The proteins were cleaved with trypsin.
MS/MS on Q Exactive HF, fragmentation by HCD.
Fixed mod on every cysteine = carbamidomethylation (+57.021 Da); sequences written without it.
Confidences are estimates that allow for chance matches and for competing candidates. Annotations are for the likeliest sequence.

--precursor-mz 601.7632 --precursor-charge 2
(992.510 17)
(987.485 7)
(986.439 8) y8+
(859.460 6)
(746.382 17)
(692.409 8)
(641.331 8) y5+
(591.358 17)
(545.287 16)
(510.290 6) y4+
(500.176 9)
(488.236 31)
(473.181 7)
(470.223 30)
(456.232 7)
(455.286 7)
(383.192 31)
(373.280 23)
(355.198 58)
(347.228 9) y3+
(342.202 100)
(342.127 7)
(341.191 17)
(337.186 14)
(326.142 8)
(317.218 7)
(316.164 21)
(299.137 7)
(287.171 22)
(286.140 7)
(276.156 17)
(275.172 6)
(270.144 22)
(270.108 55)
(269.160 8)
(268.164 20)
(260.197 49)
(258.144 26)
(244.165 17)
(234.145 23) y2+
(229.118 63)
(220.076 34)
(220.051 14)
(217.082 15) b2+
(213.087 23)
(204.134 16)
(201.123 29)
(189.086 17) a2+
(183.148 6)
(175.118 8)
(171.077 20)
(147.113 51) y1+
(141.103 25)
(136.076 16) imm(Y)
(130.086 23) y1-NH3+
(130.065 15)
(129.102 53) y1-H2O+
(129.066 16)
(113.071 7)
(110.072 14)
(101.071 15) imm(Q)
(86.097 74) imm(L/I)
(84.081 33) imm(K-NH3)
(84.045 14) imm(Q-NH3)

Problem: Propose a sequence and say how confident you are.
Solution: {"TDGCQMYLSK": 0.99}
Another precursor seems to contribute: IPGGADTPPHLK/2 at m/z 601.83, with y2+ 260.197, b3+ 268.164, y5+ 591.358, y6+ 692.409, y10+ 992.510